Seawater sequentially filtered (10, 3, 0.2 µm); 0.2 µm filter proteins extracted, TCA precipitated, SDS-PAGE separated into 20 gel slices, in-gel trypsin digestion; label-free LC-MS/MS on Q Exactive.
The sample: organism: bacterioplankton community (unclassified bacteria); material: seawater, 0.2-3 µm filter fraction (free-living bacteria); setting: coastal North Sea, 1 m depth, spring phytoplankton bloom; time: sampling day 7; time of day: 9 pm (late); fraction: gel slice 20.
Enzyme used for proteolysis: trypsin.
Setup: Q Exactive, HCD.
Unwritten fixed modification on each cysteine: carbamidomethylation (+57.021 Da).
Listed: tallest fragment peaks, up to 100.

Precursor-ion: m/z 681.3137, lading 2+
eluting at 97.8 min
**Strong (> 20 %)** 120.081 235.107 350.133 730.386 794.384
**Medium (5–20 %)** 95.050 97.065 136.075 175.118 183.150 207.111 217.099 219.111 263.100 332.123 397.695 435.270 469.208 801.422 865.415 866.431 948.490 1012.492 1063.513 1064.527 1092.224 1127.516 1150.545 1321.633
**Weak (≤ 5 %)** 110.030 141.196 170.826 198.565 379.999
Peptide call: FSDFAPM[Oxidation]DFLR
Match confidence: confident, 99%
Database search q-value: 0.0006 | Stretches of unproven order: F1-S2, P6-D8, F9-L10
Ions assigned: 120.081: imm F | 730.386: y6-CH4SO | 794.384: y6 | 350.133: b3 | 235.107: b2 | 207.111: a2 | 332.123: b3-H2O | 801.422: y7-CH4SO | 175.118: y1 | 865.415: y7 | 397.695: y6++ | 1127.516: y9 | 1012.492: y8 | 435.270: y3 | 1063.513: y9-CH4SO | 948.490: y8-CH4SO | 219.111: int. FA | 1150.545: y10-CH4SO | 217.099: b2-H2O | 263.100: int. DF